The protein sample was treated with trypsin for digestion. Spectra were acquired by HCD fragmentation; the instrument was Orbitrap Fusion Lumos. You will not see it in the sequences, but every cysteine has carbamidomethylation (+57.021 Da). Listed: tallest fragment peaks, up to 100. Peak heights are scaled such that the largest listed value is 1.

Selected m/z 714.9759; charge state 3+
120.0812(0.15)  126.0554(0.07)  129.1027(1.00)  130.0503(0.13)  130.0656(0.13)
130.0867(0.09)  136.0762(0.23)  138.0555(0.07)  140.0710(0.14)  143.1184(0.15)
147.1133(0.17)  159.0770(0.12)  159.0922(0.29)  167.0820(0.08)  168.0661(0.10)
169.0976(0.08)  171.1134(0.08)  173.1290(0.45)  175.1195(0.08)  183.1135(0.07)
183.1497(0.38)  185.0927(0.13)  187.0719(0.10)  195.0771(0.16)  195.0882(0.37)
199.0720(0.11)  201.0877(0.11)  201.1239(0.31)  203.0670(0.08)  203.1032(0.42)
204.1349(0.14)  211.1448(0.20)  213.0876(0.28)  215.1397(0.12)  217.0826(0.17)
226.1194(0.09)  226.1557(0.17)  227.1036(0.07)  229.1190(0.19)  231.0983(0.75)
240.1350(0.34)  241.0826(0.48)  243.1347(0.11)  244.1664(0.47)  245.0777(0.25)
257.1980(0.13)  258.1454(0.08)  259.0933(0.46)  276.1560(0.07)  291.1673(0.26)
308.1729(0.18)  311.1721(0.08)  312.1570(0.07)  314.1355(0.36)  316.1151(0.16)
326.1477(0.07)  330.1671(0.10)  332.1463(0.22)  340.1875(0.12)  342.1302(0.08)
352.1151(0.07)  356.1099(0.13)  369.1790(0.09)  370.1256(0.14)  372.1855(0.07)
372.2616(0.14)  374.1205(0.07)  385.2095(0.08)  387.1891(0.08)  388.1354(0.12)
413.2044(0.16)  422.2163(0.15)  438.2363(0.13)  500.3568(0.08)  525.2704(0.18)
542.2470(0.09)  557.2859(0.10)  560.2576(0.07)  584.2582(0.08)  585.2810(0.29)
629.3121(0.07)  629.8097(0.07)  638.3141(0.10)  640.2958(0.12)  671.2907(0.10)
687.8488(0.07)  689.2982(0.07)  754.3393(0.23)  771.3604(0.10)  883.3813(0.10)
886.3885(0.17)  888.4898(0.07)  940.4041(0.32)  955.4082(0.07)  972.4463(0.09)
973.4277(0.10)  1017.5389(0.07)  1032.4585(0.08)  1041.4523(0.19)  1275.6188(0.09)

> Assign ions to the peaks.
| m/z | ion |
|---|---|
| 147.1133 | y1 +K |
| 204.1349 | y2 +G |
| 291.1673 | y3 +S |
| 438.2363 | y4 +F |
| 525.2704 | y5 +S |
| 640.2958 | y6 +D |
| 754.3393 | y7 +N |
| 883.3813 | y8 +E |
| 940.4041 | y9 +G |
| 1041.4523 | y10 +T |
| 195.0882 | b2 +GH |
| 308.1729 | b3 +I |
| 422.2163 | b4 +N |
| 585.2810 | b5 +Y |
| 771.3604 | b6 +W |
| 886.3885 | b7 +D |
| 973.4277 | b8 +S |
| 129.1027 | y1-H2O |
| 130.0867 | y1-NH3 |
| 955.4082 | b8-H2O |
| 557.2859 | a5 |
| 120.0812 | F immonium |
| 136.0762 | Y immonium |
| 159.0922 | W immonium |

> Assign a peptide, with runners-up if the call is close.
GHINYWDSETGENDSFSGK
Estimated confidence: 99%

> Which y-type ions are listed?
y1, y2, y3, y4, y5, y6, y7, y8, y9 and y10.

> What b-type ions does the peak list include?
b2, b3, b4, b5, b6, b7 and b8.

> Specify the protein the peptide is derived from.
WD repeat-containing protein 1 (Wdr1, O88342, Mus musculus), residues 344 to 362.

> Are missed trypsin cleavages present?
There are none.